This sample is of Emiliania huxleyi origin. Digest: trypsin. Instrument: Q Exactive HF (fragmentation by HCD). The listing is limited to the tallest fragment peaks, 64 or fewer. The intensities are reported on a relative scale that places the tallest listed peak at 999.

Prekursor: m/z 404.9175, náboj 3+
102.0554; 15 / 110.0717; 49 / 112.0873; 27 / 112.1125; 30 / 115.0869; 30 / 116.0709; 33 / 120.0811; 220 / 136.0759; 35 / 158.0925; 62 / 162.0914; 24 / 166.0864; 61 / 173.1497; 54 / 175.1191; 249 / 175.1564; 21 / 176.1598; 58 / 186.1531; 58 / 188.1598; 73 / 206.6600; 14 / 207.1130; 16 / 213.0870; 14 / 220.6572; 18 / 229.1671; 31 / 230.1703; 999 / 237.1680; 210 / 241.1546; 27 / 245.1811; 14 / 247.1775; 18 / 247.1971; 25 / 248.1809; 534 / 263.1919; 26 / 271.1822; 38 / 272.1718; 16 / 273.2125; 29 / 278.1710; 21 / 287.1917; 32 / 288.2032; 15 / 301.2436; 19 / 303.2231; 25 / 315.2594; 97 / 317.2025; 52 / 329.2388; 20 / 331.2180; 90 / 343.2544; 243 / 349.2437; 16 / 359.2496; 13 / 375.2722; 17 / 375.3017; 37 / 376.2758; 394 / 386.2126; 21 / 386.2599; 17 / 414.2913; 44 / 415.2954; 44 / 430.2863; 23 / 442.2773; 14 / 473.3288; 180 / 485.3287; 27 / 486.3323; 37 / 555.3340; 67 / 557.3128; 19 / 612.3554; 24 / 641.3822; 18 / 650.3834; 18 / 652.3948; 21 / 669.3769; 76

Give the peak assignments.
| m/z | ion |
|---|---|
| 376.2758 | y1 |
| 473.3288 | y2 |
| 237.1680 | y2^2 |
| 343.2544 | b1 |
| 555.3340 | b3 |
| 612.3554 | b4 |
| 669.3769 | b5 |
| 359.2496 | y1-17 |
| 641.3822 | y5-17 |
| 315.2594 | a1 |
| 230.1703 | tag ion |

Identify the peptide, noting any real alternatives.
1) (tmt)-LPDGGAPK(tmt), high

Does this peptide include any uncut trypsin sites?
No, none.

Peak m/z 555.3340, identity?
mz=555.3340; ion=b3; description=the first 3 residues (LPD), charge 1+